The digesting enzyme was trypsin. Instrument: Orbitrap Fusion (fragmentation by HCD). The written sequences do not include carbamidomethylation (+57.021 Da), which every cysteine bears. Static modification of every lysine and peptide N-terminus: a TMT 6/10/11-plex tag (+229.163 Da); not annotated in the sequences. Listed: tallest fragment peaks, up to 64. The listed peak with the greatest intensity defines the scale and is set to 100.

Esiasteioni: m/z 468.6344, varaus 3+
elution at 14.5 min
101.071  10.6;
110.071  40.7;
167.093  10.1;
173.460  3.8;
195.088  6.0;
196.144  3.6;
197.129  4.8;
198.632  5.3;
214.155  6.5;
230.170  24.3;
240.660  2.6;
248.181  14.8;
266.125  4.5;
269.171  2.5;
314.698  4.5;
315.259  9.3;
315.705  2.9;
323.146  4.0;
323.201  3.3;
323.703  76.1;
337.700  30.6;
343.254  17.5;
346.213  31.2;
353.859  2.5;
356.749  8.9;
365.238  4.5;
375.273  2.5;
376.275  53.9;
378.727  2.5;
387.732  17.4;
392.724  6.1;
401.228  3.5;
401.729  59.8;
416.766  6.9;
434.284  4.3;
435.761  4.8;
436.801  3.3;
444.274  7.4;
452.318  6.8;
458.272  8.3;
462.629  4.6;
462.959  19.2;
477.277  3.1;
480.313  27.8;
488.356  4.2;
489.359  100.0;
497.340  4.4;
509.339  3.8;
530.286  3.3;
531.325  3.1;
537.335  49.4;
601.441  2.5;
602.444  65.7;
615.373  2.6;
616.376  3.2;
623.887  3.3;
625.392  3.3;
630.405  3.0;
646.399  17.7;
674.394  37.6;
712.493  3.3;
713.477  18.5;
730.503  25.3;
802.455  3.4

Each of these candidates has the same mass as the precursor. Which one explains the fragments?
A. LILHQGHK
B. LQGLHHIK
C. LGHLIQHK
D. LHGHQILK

Choose D, LHGHQILK. Matched b and y ions: 3 for A, 5 for B, 6 for C and 16 for D.

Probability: 99%
Interpreted peaks: y2 489.359, y3 602.444, b5(2+) 401.729, y1 376.275, b3 537.335, H immonium 110.071, b4 674.394, b4(2+) 337.700, b2 480.313, y4 730.503, intact tag 230.170, prec-17(3+) 462.959, y4-17 713.477, a4 646.399, b1 343.254, Q immonium 101.071, int(HG-28) 167.093, a1 315.259, b6(2+) 458.272, a2 452.318, b5-18(2+) 392.724, int(HG) 195.088, prec-18(3+) 462.629, int(HQ) 266.125, y5(2+) 434.284, int(GHQ) 323.146, a3 509.339, b5 802.455, y4-18 712.493, y7(2+) 531.325, b2(2+) 240.660, b3(2+) 269.171